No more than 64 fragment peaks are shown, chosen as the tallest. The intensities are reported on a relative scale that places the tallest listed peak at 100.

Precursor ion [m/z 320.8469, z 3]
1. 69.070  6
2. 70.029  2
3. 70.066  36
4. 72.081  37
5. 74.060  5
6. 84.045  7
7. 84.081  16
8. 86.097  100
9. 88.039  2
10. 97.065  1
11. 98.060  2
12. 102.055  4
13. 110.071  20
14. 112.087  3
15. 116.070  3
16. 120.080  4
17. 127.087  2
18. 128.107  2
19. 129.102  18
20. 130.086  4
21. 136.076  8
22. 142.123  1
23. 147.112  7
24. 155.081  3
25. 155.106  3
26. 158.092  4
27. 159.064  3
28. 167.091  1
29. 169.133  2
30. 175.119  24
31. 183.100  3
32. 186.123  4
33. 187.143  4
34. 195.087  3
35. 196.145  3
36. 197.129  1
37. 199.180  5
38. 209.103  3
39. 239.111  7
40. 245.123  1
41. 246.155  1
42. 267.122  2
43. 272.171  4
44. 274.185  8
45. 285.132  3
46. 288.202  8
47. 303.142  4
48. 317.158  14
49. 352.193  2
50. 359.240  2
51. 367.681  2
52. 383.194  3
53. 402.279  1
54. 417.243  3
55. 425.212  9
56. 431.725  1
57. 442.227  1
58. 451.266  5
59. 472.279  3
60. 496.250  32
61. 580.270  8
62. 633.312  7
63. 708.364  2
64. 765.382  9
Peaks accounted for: Imm-L/I (86.097), y4 (496.250), y1 (175.119), Imm-H (110.071), y5^2 (317.158), y3 (425.212), Imm-Y (136.076), y5 (633.312), internal TH (239.111), Imm-T (74.060), a2 (199.180), y1-NH3 (158.092), Imm-R-NH3 (112.087), internal HA (209.103), y6^2 (367.681), y2-NH3 (245.123)
Best match: ILTHAYSR
Confidence in the match: high
Next best: none
Modifications: none | Monoisotopic mass: 959.5189 Da | Bonds covered: 5 of 7 | Species: Mus musculus | Residues the ladder does not order: Y6-S7

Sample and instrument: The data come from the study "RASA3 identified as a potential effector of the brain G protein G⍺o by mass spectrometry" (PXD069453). The sample material stems from Mus musculus. The sample: material: whole brain lysate immunoprecipitate; treatment: anti-Gαo IP, GTPγS; dose: 100 µM nucleotide; extract: gel plug in-gel tryptic digest. Digested with trypsin. Acquisition was done on Q Exactive Plus.